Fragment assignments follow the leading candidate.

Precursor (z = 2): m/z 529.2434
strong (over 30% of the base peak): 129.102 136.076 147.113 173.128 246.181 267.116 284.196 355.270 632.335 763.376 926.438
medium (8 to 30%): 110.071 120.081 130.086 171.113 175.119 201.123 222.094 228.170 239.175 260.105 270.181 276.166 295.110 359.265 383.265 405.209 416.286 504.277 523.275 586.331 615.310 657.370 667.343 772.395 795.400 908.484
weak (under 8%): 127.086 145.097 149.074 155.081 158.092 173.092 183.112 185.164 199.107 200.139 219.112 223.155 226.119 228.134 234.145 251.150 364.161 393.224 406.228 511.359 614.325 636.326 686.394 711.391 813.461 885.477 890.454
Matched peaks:
136.076 → Y immonium
158.092 → y1-NH3
175.119 → y1
267.116 → a2
276.166 → y2
295.110 → b2
405.209 → y3
504.277 → y4
614.325 → y5-H2O
615.310 → y5-NH3
632.335 → y5
763.376 → y6
926.438 → y7
Rank 1: MYMQVETR
Conf.: 0.99
Modifications: none
Formula: C44H72N12O14S2
Theoretical neutral mass: 1056.4732 Da
Mass error: -0.9 ppm
Explained intensity: 35%
Bonds covered: 7 of 7
Protein: Cytochrome b-245 chaperone 1 (Cybc1, Q3TYS2)
Organism: Mus musculus
Measured neutral mass: 1056.472 Da
Order not shown by the fragments: none

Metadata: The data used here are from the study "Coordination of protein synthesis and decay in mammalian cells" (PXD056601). The biological material was derived from Mus musculus. The study asks how changes in global protein synthesis rates alter protein degradation and dilution rates in mammalian cells. It combines live-cell imaging and modelling with label-free proteomics of mouse fibroblasts (NIH/3T3) and mouse embryonic stem cells (CGR8) treated with cycloheximide or DMSO vehicle. Digest: trypsin. Fragment spectra were generated by HCD and measured on Orbitrap Exploris 480.